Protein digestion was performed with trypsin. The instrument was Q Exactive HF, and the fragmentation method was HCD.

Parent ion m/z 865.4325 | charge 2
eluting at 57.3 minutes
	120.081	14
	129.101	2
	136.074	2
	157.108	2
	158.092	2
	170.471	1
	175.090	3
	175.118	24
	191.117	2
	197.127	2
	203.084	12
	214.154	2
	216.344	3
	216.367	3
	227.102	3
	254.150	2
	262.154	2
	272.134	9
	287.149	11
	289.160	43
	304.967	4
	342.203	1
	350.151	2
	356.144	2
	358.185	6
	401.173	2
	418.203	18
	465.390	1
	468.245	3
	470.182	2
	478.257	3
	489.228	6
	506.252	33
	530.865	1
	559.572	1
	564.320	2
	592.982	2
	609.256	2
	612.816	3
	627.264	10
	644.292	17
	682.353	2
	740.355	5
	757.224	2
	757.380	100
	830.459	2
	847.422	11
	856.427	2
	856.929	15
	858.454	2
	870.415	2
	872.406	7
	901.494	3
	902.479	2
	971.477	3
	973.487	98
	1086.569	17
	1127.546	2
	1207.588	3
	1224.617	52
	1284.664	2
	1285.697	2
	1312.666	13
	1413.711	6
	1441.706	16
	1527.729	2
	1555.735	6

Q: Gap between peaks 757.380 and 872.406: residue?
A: Measured gap 115.026 versus residue mass 115.027: a match to aspartate (D).

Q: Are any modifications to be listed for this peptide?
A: No modification to report.

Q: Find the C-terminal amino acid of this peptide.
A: R = arginine.

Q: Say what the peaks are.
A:
175.118	y1 +R
289.160	y2 +N
418.203	y3 +E
644.292	y5 +PE
757.380	y6 +L
872.406	y7 +D
971.477	y8 +V
1224.617	y11 +PGV
612.816	y11(2+)
203.084	b2 +MA
350.151	b3 +F
506.252	b4 +R
858.454	b8
973.487	b9 +D
1086.569	b10 +L
1312.666	b12 +PE
1441.706	b13 +E
1555.735	b14 +N
157.108	y1-H2O
158.092	y1-NH3
272.134	y2-NH3
401.173	y3-NH3
627.264	y5-NH3
740.355	y6-NH3
1207.588	y11-NH3
682.353	y12-NH3(2+)
489.228	b4-NH3
175.090	a2
478.257	a4
1284.664	a12
1413.711	a13
856.427	parent-H2O(2+)
227.102	PE internal
254.150	PGV internal
356.144	PEE internal
468.245	PGVVD internal
470.182	PEEN internal
120.081	immonium F

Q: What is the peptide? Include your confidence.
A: MAFRPGVVDLPEENR (confidence 99%)

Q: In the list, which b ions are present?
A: b2, b3, b4, b8, b9, b10, b12, b13 and b14.

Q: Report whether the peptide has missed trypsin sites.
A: It has none.